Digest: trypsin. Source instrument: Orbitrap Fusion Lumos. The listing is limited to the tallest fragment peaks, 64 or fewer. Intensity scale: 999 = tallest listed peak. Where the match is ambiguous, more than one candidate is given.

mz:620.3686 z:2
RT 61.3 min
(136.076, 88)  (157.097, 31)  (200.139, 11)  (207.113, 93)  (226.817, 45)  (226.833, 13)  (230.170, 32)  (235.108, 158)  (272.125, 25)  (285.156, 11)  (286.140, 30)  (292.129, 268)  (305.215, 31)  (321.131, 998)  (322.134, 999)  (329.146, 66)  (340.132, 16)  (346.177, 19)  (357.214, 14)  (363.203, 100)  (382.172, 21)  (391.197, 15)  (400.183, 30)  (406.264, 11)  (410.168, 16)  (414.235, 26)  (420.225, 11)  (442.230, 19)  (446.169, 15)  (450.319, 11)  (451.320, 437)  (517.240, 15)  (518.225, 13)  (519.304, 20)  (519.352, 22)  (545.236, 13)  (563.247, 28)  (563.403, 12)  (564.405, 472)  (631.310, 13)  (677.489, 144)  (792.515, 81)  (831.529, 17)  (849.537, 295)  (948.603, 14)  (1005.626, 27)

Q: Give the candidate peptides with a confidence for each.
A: YAGVGDIIK[TMTpro] 99%

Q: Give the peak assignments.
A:
ion	m/z
immonium Y	136.076
internal GV	157.097
a(2)	207.113
b(2)	235.108
internal VGD	272.125
internal AGVG	285.156
internal GDI	286.140
b(3)	292.129
whole tag	305.215
internal GVGD	329.146
a(4)	363.203
b(4)	391.197
y(1)	451.320
b(6)-18	545.236
b(6)	563.247
y(2)	564.405
y(3)	677.489
y(4)	792.515
y(5)-18	831.529
y(5)	849.537
y(6)	948.603
y(7)	1005.626

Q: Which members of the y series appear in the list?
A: y1, y2, y3, y4, y5, y6 and y7.

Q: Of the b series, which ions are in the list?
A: b2, b3, b4 and b6.

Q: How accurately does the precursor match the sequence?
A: Theoretical m/z 620.3670; mass error +2.5 ppm.

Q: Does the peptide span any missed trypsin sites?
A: Zero missed sites.